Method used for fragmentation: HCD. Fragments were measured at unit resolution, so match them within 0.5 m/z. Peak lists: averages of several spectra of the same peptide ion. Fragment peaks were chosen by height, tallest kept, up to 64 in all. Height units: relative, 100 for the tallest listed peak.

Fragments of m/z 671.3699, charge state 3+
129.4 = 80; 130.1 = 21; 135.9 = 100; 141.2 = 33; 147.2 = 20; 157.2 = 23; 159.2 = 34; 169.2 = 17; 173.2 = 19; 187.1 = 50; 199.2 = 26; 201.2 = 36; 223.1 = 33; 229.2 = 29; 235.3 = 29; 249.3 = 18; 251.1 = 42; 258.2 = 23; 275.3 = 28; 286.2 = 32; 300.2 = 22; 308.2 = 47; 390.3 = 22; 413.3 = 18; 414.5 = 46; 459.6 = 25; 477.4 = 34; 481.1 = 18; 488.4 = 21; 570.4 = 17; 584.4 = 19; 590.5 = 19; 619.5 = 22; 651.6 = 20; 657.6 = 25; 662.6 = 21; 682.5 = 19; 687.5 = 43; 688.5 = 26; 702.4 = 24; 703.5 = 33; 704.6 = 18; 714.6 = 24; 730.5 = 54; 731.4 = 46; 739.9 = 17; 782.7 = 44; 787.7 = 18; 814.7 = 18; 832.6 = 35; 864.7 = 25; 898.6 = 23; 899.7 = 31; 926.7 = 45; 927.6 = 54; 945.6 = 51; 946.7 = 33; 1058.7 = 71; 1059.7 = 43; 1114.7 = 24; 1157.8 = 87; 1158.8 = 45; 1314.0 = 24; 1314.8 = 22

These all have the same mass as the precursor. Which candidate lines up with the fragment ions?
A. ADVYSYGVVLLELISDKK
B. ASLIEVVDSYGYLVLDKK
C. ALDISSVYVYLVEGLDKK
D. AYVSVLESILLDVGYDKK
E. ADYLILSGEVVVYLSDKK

Best fit: A
Matched b and y ions: 15 for A, 6 for B, 5 for C, 4 for D and 7 for E.

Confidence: 0.99
Annotation: y1 (147.2) | a2 (159.2) | b2-H2O (169.2) | b2 (187.1) | a3 or y2-NH3 (258.2) | y2 (275.3) | b3 (286.2) | y3 (390.3) | y4 (477.4) | y5 (590.5) | y12(2+) (657.6) | y6 (703.5) | y6 iso1 (704.6) | y14(2+) (782.7) | y7 (832.6) | y8 (945.6) | y8 iso1 (946.7) | y9 (1058.7) | y9 iso1 (1059.7) | y10 (1157.8) | y10 iso1 (1158.8) | y12 (1314.0) | y12 iso1 (1314.8)